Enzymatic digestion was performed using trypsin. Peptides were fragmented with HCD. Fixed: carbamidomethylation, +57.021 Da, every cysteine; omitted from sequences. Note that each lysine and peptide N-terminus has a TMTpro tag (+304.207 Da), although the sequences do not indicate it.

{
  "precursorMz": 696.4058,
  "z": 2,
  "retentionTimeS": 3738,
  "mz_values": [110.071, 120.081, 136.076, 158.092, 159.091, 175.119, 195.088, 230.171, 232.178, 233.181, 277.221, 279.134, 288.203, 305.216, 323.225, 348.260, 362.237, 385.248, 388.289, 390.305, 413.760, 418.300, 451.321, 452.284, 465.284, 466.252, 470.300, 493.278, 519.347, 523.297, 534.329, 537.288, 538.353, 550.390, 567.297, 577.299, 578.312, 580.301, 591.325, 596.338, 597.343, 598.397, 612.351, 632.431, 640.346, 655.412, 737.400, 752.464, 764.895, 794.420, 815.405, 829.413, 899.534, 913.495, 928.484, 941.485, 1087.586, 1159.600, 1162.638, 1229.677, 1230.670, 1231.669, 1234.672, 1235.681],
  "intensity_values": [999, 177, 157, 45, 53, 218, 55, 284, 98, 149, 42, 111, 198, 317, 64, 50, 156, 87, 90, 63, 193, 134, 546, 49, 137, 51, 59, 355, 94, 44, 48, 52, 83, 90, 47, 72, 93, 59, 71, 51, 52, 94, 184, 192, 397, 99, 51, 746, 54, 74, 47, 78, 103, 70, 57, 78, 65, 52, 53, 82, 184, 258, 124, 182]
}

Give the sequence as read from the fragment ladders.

Precursor m/z 696.4058, charge 2+, neutral mass 1390.797 Da.

From the C-terminus, the y series, with water plus one proton (19.018) as its origin:
y1 451.321: +432.303 = K(+304.21)
y3 655.412: +204.091 = a mass that would fit F + G
y4 752.464: +97.052 = P
y5 899.534: +147.070 = F
Beyond the last y ion, up to the whole peptide (MH+): 492.27 = a mass that would fit G + M, or S + T, after taking off the terminal +304.21

Series: b; read from: N-terminus; start: a proton (1.007):
b1 362.237: +361.230 = G with the terminal +304.21
b2 493.278: +131.041 = M
b3 640.346: +147.068 = F
b4 737.400: +97.054 = P
b5 794.420: +57.020 = G
b6 941.485: +147.065 = F
How far from the last b ion to MH+ minus water? 432.31 = K(+304.21)

This spectrum was matched to GMFPGFK, which has a computed mass of 1390.793 Da.

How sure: 0.99
Ion assignments: 120.081: Imm-F | 305.216: whole tag | 362.237: b1 | 451.321: y1 | 465.284: a2 | 493.278: b2 | 612.351: a3 | 640.346: b3 | 655.412: y3 | 737.400: b4 | 752.464: y4 | 794.420: b5 | 899.534: y5 | 913.495: a6 | 941.485: b6